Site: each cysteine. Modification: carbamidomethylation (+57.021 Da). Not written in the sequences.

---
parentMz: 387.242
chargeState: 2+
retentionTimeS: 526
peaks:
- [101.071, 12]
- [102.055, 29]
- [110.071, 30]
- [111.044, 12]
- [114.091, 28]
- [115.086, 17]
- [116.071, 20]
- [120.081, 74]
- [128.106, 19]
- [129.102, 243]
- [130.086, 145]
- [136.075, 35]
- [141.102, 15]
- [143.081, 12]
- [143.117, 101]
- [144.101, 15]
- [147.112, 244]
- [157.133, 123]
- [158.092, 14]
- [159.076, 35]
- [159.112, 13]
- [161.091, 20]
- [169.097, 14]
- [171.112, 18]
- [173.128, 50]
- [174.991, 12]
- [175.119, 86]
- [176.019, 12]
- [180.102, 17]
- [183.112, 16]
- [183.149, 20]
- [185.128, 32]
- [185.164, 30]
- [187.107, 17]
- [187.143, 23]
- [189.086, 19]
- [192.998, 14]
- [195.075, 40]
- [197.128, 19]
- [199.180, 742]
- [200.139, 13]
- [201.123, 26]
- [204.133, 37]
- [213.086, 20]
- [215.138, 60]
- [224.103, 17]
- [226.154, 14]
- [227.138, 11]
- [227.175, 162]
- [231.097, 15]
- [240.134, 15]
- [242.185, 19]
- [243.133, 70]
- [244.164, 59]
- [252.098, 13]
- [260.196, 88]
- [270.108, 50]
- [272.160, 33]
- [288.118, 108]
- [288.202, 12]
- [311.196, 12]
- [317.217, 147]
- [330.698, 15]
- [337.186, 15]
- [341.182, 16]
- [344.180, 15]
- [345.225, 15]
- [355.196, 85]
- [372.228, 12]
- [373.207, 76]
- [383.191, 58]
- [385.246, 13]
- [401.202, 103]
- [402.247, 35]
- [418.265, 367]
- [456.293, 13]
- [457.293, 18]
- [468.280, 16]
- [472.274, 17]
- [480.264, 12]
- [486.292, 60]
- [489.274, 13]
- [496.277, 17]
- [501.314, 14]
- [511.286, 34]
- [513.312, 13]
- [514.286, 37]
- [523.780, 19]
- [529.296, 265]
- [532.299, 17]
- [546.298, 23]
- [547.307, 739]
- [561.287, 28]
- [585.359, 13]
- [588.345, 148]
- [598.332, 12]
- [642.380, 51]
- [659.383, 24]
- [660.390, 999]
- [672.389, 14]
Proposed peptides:
* ILETIGK (0.30)
* LIETIGK (0.30)
* LLETLGK (0.30)
The sequence fits with Ile and with Leu.
Assignments under the best match:
immonium E 102.055
y1-H2O 129.102
y1-NH3 130.086
int IG-CO 143.117
y1 147.112
int IG 171.112
y2-NH3 187.107
int TI-CO 187.143
int TI-H2O 197.128
a2 199.180
y4-NH3++ 201.123
y2 204.133
int ET-H2O 213.086
int TI 215.138
b2 227.175
int ET 231.097
int LE 243.133
int TIG 272.160
y3 317.217
y6++ 330.698
int LET 344.180
int ETIG 401.202
y4 418.265
y5-H2O 529.296
y5 547.307
y6-H2O 642.380
y6 660.390

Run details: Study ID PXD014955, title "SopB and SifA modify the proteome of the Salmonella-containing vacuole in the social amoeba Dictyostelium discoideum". Species listed for the study: Dictyostelium discoideum and Salmonella enterica subsp. enterica serovar Typhimurium str. 14028S. Protein cleavage by trypsin. Spectra were recorded on Q Exactive using HCD fragmentation.